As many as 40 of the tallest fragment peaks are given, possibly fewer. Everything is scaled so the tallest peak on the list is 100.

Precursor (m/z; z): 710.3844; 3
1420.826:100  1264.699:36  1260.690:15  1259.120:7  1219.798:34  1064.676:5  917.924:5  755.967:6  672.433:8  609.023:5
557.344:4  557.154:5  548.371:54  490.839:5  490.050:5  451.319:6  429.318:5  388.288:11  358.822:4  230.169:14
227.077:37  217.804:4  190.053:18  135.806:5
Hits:
1. (ac)-M(ox)TENSTSTPAAK(tmtpro)PK(tmtpro)	0.90
Theoretical neutral mass: 2128.1331 Da; Matched intensity: 31%; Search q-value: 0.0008; Measured neutral mass: 2128.131 Da
Marked peaks: b1+ (190.05), y1+ (451.32), y3++ (490.84), y2+ (548.37), internal-PAAK(tmtpro) (672.43), y6+ (1219.80)

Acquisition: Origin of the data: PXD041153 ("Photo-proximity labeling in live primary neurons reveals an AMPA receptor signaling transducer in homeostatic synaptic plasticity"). The sample comes from Rattus norvegicus. Proteolysis: trypsin. Source instrument: Orbitrap Exploris 480. Fragments with a clear isotope pattern were recalculated as singly charged ions.